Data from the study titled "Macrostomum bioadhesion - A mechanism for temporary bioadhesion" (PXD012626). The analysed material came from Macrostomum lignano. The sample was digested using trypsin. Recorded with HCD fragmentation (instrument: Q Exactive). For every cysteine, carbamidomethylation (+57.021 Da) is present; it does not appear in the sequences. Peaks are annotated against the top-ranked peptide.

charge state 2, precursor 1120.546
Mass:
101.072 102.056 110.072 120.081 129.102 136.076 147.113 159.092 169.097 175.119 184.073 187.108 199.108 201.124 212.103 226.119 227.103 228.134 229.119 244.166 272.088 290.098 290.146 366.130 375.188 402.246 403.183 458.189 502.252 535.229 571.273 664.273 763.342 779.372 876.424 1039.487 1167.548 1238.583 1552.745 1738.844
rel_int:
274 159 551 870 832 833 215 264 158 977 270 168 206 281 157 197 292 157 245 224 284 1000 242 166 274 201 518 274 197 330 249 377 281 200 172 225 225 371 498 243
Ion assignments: [(290.10, "b3"), (175.12, "y1"), (136.08, "imm. Y"), (403.18, "b4"), (1552.75, "y14"), (664.27, "y6"), (1238.58, "y11"), (535.23, "y5"), (272.09, "b3-H2O"), (201.12, "internal DL-CO"), (763.34, "y7"), (375.19, "a4"), (101.07, "imm. Q"), (571.27, "b6-H2O"), (229.12, "internal DL"), (1738.84, "y16"), (290.15, "y2"), (1039.49, "y9"), (1167.55, "y10"), (502.25, "b5"), (876.42, "y8"), (187.11, "internal VS"), (102.06, "imm. E"), (169.10, "internal VS-H2O"), (228.13, "internal NL")]
Best hit: SSDLVSVSNLAQYLVEMGGDR
Conf.: 99%
Chemical formula: C94H154N26O35S; Theoretical neutral mass: 2239.0791 Da; Explained intensity: 64%; Neutral mass: 2239.077 Da; Order not shown by the fragments: S1-D3, S6-V7, S8-L10, M17-G19